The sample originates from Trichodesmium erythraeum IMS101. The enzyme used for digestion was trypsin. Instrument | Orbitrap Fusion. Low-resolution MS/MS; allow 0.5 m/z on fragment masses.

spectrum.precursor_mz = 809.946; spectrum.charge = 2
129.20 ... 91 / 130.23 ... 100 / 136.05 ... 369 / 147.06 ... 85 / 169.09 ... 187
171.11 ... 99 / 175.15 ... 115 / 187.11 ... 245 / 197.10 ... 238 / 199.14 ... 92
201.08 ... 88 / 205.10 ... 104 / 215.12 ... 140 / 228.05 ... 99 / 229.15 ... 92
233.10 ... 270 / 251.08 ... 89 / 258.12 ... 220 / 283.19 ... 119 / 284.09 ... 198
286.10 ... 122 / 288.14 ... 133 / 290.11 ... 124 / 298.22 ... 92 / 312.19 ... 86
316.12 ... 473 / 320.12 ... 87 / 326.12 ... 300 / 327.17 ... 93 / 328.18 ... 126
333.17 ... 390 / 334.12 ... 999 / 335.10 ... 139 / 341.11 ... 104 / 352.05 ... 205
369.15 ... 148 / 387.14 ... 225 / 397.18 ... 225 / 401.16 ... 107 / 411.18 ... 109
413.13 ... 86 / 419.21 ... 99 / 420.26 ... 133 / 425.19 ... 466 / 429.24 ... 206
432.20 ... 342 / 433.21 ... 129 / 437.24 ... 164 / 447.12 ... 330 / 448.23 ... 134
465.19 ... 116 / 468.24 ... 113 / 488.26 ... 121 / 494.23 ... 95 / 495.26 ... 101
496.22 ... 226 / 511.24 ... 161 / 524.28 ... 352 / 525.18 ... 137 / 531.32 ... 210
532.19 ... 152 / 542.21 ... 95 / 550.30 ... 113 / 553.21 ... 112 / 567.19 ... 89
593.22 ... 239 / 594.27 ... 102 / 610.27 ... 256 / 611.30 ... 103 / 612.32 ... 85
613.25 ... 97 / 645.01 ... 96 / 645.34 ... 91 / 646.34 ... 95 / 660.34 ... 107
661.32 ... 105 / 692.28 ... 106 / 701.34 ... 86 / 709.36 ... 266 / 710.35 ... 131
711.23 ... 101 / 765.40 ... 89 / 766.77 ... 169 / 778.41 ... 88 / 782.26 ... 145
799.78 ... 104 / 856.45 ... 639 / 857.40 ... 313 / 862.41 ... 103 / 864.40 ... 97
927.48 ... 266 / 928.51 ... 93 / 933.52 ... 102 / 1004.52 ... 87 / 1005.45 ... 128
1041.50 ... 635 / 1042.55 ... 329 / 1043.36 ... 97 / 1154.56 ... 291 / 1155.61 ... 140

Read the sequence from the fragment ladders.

The neutral mass calculated from the precursor m/z 809.946 and charge 2+ is 1617.877 Da.

y-ion series, C-terminus onward, starting at 19.018 (water plus a proton):
y1 147.06: +128.04 = K/Q
y2 333.17: +186.11 = W
y3 432.20: +99.03 = V
y4 531.32: +99.12 = V
y5 660.34: +129.02 = E
y7 856.45: +196.11 = a gap consistent with P + V
y8 927.48: +71.03 = A
y9 1041.50: +114.02 = N
y10 1154.56: +113.06 = L/I
From the final y ion to the full peptide (MH+): 464.32 = an open gap

b ions read from the N-terminal end; the starting point is a proton (1.007):
b2 251.08: +250.07 = a gap consistent with H + L/I, or S + Y
b3 352.05: +100.97 = T
b4 465.19: +113.14 = L/I
b6 692.28: +227.09 = a gap consistent with A + R, or K/Q + V, or L/I + N

Sequence with mass gaps: [250.07 Da]TLLNA[196.11 Da]EVVW(K/Q). Any L could be I.

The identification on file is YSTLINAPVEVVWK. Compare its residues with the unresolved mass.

250.07: YS, 250.095 by calculation
196.11: PV, 196.121 by calculation
The whole peptide comes to 1617.877 Da, against 1617.877 measured.

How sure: almost certain
Labelled peaks: 147.06 -> y1; 233.10 -> b2-H2O; 251.08 -> b2; 316.12 -> y2-NH3; 333.17 -> y2; 334.12 -> b3-H2O; 352.05 -> b3; 432.20 -> y3; 433.21 -> y3 isotope; 437.24 -> a4; 447.12 -> b4-H2O; 448.23 -> b4-H2O isotope; 465.19 -> b4; 531.32 -> y4; 550.30 -> a5; 660.34 -> y5; 692.28 -> b6; 856.45 -> y7; 857.40 -> y7 isotope; 927.48 -> y8; 928.51 -> y8 isotope; 1041.50 -> y9; 1042.55 -> y9 isotope; 1154.56 -> y10; 1155.61 -> y10 isotope